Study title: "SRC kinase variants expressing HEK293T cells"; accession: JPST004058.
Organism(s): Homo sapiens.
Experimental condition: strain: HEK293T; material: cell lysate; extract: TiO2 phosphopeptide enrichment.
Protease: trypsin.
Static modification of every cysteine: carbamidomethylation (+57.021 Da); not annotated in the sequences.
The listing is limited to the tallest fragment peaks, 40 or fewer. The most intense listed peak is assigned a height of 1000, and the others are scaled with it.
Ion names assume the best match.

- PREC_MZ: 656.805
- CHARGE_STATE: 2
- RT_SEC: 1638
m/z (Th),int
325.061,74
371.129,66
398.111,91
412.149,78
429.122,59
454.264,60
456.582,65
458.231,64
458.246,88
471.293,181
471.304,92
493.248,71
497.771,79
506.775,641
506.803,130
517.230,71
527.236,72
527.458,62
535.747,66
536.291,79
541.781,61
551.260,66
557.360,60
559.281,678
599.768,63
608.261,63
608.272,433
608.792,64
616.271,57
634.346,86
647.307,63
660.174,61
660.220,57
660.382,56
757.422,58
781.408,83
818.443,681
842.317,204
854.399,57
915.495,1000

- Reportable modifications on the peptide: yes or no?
  Yes; phosphorylation on Y1.

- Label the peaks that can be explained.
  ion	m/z
y4	471.293
y5	634.346
y7	818.443
y8	915.495
y8^2	458.246
y9^2	506.775
b3	398.111
b7	842.317
y4-NH3	454.264
y9-H2O^2	497.771

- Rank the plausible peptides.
  Y(ph)GPPPSYPNLK - 99%

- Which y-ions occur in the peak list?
  y4, y5, y7, y8 and y9.

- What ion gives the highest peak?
  The signal at m/z 915.495 is annotated y8: the last 8 residues (PPSYPNLK), charge 1+.